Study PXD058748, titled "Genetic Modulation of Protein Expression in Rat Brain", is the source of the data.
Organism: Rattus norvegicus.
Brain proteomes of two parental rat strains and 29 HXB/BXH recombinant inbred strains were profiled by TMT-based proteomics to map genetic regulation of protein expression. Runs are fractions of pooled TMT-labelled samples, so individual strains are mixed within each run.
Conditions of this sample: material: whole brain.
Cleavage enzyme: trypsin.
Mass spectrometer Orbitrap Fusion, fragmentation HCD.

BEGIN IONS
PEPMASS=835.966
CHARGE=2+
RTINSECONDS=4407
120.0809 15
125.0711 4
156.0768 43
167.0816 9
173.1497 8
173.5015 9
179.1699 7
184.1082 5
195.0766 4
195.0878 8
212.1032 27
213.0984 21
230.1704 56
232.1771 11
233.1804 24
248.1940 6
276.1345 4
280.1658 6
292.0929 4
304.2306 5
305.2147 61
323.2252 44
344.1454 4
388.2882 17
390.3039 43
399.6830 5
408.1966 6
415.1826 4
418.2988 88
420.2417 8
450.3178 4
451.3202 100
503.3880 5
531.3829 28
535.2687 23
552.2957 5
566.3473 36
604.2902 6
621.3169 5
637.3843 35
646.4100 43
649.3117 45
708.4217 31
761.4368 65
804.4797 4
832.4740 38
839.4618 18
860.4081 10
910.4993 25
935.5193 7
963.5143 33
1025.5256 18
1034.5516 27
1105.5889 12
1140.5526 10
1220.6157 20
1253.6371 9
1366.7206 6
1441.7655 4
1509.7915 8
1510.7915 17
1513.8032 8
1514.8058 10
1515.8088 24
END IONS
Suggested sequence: [TMTpro]-LLDDAMAADK[TMTpro] [almost certain, 99%]
Mods: a TMTpro tag on the N-terminus and a TMTpro tag on K10
Monoisotopic mass: 1669.9206 Da
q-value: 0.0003
Observed mass: 1669.917 Da
Order not fixed by the main ion series: none
Fragment assignments: 451.3202 y_1+, 418.2988 b_1+, 761.4368 b_4+, 305.2147 tag ion, 646.4100 b_3+, 390.3039 a_1+, 832.4740 b_5+, 566.3473 y_2+, 637.3843 y_3+, 963.5143 b_6+, 708.4217 y_4+, 531.3829 b_2+, 1034.5516 b_7+, 910.4993 y_6+, 1220.6157 b_9+, 839.4618 y_5+, 1025.5256 y_7+, 1105.5889 b_8+, 1140.5526 y_8+, 1253.6371 y_9+, 935.5193 a_6+, 503.3880 a_2+, 415.1826 internal LDDA, 344.1454 internal LDD, 804.4797 a_5+